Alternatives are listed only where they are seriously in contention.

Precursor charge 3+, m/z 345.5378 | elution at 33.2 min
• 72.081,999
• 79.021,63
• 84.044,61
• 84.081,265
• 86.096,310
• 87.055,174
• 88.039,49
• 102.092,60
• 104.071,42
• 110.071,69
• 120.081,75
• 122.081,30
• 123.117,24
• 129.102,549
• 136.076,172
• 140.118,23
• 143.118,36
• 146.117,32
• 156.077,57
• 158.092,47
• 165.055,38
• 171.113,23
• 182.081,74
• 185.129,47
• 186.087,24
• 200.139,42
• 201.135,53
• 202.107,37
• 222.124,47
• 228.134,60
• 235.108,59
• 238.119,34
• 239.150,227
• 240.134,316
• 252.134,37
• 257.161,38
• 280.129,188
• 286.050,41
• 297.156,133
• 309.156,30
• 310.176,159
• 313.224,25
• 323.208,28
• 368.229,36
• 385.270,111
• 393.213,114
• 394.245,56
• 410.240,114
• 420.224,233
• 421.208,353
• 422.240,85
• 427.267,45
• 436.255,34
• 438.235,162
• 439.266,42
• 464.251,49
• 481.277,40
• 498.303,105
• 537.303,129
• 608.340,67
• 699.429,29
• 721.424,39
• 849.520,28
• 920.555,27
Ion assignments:
ion	m/z
y1	182.081
y2	310.176
y3	438.235
y4	537.303
y5	608.340
y6	721.424
y7	849.520
y8	920.555
b2	186.087
b4	427.267
b5	498.303
y3-H2O	420.224
y3-NH3	421.208
b3-NH3	297.156
b4-NH3	410.240
b5-NH3	481.277
a1	87.055
a2	158.092
int AV-CO	143.118
int AV	171.113
int LA	185.129
int AK	200.139
int VQ	228.134
int QK	257.161
int AKL	313.224
imm(V)	72.081
imm(Q-NH3)	84.044
imm(K-NH3)	84.081
imm(L/I)	86.096
imm(Y)	136.076
Suggested sequence: NAKLAVQKY [0.99]
PTMs: none
Share of listed intensity explained: 59%
Bond coverage: 8 of 8
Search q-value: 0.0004
Protein match: Alpha-soluble NSF attachment protein (NAPA, P54920)
Observed mass: 1033.592 Da

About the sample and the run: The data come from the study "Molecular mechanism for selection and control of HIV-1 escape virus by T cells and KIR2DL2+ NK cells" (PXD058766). Species in the dataset: Homo sapiens and Human immunodeficiency virus 1. Sample details: strain: CD4.221-C*12:02; material: B lymphoblastoid cells; treatment: HIV-1 NL4-3 PolV472A infection; genotype: virus Pol V472A mutant; time: 3 days post infection; extract: HLA class I peptides (W6/32 immunoprecipitation); fraction: even fraction pool. No protease was used to prepare these peptides. Instrument used: Q Exactive HF.